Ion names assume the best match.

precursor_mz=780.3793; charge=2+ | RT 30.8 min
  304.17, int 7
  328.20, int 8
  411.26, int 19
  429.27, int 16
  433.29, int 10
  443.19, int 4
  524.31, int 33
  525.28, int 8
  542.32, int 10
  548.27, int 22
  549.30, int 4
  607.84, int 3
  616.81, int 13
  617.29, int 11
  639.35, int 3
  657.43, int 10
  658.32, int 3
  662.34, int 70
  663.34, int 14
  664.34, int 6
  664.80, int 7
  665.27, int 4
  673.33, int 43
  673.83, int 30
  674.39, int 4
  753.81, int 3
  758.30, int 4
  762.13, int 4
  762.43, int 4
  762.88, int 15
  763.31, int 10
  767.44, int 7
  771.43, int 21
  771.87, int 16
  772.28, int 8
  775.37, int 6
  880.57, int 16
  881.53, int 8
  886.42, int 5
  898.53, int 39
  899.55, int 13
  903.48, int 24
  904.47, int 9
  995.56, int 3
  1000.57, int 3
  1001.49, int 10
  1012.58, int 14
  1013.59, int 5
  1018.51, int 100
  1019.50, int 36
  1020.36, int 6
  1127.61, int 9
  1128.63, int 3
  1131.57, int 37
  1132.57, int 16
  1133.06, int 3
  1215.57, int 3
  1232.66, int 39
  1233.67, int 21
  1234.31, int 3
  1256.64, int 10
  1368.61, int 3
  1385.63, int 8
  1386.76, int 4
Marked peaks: 304.17 y2 +ER; 433.29 y3 +E; 548.27 y4 +D; 662.34 y5 +N; 775.37 y6 +L; 903.48 y7 +Q; 1018.51 y8 +D; 1131.57 y9 +L; 1232.66 y10 +T; 616.81 y10(2+); 673.33 y11(2+) +L; 328.20 b3 +DVL; 429.27 b4 +T; 542.32 b5 +L; 657.43 b6 +D; 898.53 b8 +QL; 1012.58 b9 +N; 1127.61 b10 +D; 1256.64 b11 +E; 1385.63 b12 +E; 758.30 y6-17; 886.42 y7-17; 1000.57 y8-18; 1001.49 y8-17; 1215.57 y10-17; 607.84 y10-18(2+); 411.26 b4-18; 524.31 b5-18; 639.35 b6-18; 767.44 b7-18; 880.57 b8-18; 995.56 b9-17; 1368.61 b12-17; 771.43 precursor-18(2+); 525.28 b5-18 isotope; 549.30 y4 isotope; 658.32 b6 isotope; 663.34 y5 isotope; 899.55 b8 isotope; 904.47 y7 isotope; 1013.59 b9 isotope; 1019.50 y8 isotope; 1128.63 b10 isotope; 1132.57 y9 isotope; 1233.67 y10 isotope; 1386.76 b12 isotope
Candidate sequences:
* DVLTLDQLNDEER (99%)
Mods: none
Calculated monoisotopic mass: 1558.7475 Da
Precursor error: -2.2 ppm
Matched intensity: 84%
Precursor neutral mass: 1558.744 Da
Residues whose order the peaks leave open: D1-V2

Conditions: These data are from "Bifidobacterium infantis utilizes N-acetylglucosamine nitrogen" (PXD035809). Species listed for the study: Bifidobacterium longum subsp. infantis and Bifidobacterium longum subsp. infantis ATCC 15697 = JCM 1222 = DSM 20088. Recorded for this sample: strain: ATCC 15697 (UMA 272); material: cells; medium: modified MRS with L-cysteine 0.03% only; time: mid-exponential phase. The peptides result from digestion with trypsin. Tandem mass spectra were obtained on Orbitrap Fusion. MS2 resolution: low (0.5 m/z tolerance).